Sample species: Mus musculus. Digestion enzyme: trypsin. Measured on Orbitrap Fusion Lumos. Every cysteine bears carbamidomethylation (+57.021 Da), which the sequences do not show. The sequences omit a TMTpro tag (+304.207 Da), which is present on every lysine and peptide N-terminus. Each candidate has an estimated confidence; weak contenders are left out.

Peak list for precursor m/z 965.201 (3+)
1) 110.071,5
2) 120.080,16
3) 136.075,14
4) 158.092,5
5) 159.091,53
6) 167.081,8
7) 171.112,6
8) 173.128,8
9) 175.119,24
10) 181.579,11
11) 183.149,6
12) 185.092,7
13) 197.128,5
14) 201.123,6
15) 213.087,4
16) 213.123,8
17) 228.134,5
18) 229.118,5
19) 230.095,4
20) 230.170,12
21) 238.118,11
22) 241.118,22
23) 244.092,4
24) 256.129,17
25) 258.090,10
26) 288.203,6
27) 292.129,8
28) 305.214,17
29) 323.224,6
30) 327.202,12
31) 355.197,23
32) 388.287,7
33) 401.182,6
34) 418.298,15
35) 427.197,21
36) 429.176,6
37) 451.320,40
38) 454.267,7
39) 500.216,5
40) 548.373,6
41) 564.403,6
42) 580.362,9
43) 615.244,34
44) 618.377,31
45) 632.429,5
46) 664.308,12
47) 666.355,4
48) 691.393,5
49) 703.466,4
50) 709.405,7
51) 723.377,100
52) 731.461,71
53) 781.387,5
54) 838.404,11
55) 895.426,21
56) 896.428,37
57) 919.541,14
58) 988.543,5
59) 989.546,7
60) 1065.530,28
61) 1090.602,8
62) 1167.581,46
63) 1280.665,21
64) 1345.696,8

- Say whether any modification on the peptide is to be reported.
  No, nothing to report.

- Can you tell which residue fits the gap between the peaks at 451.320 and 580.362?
  The residue matching the gap of 129.042 is glutamate (E), residue mass 129.043.

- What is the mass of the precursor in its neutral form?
  In daltons, 2892.581, from (m/z − 1.00728) × 3.

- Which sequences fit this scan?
  LAELPCLEDLVFVGNPLEEK - high

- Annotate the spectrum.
  immonium F at 120.08, tag ion at 305.21, b1 at 418.30, y1 at 451.32, ELPC internal at 500.22, y2 at 580.36, PCLED internal at 615.24, b3 at 618.38, y3-H2O at 691.39, a4 at 703.47, y3 at 709.41, b4 at 731.46, y5 at 919.54, b6 at 988.54, y7 at 1090.60, b9 at 1345.70

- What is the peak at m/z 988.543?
  The ion b6 gives the peak at m/z 988.543; it corresponds to the first 6 residues (LAELPC), charge 1+.

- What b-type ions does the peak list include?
  b1, b3, b4, b6 and b9.

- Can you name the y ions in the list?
  y1, y2, y3, y5 and y7.

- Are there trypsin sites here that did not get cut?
  No site was missed.